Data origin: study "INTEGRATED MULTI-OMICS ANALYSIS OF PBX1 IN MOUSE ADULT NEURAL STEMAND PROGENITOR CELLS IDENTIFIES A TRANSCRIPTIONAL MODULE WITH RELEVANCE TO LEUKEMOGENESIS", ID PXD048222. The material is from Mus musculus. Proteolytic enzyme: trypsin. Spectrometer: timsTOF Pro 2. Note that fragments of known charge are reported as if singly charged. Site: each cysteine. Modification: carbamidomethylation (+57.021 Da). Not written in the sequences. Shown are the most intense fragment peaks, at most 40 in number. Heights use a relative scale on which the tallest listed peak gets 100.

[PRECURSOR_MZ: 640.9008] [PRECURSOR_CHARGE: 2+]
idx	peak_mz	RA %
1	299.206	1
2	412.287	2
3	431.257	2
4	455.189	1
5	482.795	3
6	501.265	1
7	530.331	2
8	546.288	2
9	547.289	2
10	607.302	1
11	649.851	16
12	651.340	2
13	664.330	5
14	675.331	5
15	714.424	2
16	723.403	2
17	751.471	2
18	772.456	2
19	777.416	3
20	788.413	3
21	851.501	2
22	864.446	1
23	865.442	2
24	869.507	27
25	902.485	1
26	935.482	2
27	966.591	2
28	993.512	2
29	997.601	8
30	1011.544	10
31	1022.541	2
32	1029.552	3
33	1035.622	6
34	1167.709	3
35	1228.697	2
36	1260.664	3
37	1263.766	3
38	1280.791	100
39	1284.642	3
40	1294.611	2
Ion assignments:
431.26 y4
530.33 y5 +V
772.46 y7 +LE
869.51 y8 +P
997.60 y9 +K
1167.71 y11 +GL
412.29 b4
751.47 b7 +PLE
482.80 b9++ +VN
1035.62 b10 +A
299.21 y3-H2O
851.50 y8-H2O
1280.79 precursor
Possible peptides:
- LGLKPLEVNAVK [0.99]
Precursor error: +0.5 ppm | Matched intensity: 66% | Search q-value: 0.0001 | Protein: U4/U6.U5 tri-snRNP-associated protein 1 (Sart1, Q9Z315) | Protein positions: 130-141 | Protein's organism: Mus musculus | Neutral mass: 1279.787 Da